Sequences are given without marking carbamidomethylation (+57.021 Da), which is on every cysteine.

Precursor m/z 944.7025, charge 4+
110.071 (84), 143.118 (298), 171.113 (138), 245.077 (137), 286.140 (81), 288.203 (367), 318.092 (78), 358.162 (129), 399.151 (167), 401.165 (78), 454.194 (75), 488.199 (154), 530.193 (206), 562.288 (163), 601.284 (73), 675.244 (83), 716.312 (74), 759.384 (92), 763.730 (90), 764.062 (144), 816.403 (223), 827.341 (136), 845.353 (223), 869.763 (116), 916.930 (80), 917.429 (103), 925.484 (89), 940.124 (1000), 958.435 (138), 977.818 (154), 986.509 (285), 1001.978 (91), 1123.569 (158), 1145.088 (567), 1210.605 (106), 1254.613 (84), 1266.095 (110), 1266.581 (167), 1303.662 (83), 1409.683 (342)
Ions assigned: y2 at 288.203, y6 at 759.384, y7 at 816.403, y9 at 986.509, y10 at 1123.569, y10^2 at 562.288, y16^2 at 925.484, y20^2 at 1145.088, y20^3 at 763.730, y21^2 at 1210.605, y25^2 at 1409.683, y25^3 at 940.124, y26^3 at 977.818, b2 at 171.113, b3 at 286.140, b4 at 401.165, b5 at 488.199, b6 at 601.284, b7 at 716.312, b8 at 845.353, b9 at 958.435, b8-H2O at 827.341, a2 at 143.118, internal-DE at 245.077, internal-DDS at 318.092, internal-LDE at 358.162, internal-PDGE at 399.151, internal-PDGEM at 530.193, imm(H) at 110.071, y20^3 13C at 764.062
Best candidate: GIDDSLDEIPDGEMPQVDHLVFMVHGIGPVCDLR [very high, 99%]
Modified residues: only the fixed ones | Molecular formula: C163H255N43O54S3 | Mass error: +3.1 ppm | Share of listed intensity explained: 86% | Backbone bonds with an ion: 16 of 33 | Protein: SEC23-interacting protein (Sec23ip, Q6NZC7) | Organism: Mus musculus | Neutral mass: 3774.781 Da | Stretches of unproven order: G1-I2, P10-E13, P15-D18, H19-V24, G26-I27, P29-D32, L33-R34

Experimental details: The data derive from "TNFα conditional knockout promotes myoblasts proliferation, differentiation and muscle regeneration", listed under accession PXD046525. Organism of origin: Mus musculus. Experimental condition: material: primary myoblasts; genotype: floxed control (Tnf flox); time: 2 days differentiation; extract: cytoplasmic protein fraction. Proteolytic enzyme: trypsin. Mass spectrometer: Orbitrap Exploris 480. Fragmentation method: HCD.